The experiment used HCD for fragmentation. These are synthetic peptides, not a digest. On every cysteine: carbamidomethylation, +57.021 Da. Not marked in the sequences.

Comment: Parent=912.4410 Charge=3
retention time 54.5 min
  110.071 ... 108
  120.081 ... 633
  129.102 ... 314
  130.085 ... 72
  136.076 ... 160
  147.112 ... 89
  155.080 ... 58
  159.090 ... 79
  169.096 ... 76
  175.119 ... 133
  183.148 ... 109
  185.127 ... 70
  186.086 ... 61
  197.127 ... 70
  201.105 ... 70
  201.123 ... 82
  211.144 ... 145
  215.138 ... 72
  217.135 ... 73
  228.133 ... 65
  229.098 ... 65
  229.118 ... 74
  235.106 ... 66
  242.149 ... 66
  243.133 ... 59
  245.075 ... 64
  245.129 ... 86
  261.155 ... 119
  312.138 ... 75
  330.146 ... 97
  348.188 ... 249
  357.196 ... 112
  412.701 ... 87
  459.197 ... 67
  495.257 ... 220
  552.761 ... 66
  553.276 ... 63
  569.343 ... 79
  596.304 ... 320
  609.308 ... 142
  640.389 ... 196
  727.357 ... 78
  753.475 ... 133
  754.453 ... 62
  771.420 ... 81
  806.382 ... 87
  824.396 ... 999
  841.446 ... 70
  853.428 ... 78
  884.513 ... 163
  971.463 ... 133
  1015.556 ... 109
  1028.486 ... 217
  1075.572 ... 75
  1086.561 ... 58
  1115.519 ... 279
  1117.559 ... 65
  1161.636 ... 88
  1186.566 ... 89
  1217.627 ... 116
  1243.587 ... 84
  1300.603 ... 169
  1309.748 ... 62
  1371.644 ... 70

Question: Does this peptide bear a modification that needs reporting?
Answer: No modification to report.

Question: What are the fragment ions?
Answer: 147.112 is y1 +K; 261.155 is y3 +GG; 348.188 is y4 +S; 495.257 is y5 +F; 596.304 is y6 +T; 727.357 is y7 +M; 824.396 is y8 +P; 412.701 is y8^2+; 971.463 is y9 +F; 1028.486 is y10 +G; 1115.519 is y11 +S; 1186.566 is y12 +A; 1243.587 is y13 +G; 1300.603 is y14 +G; 1371.644 is y15 +A; 211.144 is b2 +LP; 569.343 is b5 +MKV; 640.389 is b6 +A; 753.475 is b7 +L; 884.513 is b8 +M; 1015.556 is b9 +M; 1217.627 is b11 +SD; 609.308 is b11^2+; 129.102 is y1-H2O; 130.085 is y1-NH3; 806.382 is y8-H2O; 183.148 is a2; 185.127 is internal AL; 186.086 is internal AGG; 217.135 is internal FP-CO; 235.106 is internal FS; 245.129 is internal FP; 357.196 is internal PMK; 120.081 is imm(F)

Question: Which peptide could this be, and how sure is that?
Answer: LPMKVALMMSDFAGGASGFPMTFSGGK
Confidence: firm, 99%

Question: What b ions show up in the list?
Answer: b2, b5, b6, b7, b8, b9 and b11.

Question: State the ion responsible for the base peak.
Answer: Identity of m/z 824.396: y8 - the last 8 residues (PMTFSGGK), charge 1+.

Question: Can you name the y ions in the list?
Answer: y1, y3, y4, y5, y6, y7, y8, y9, y10, y11, y12, y13, y14 and y15.

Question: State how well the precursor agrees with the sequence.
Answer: Theoretical m/z 912.4403; mass error +0.8 ppm.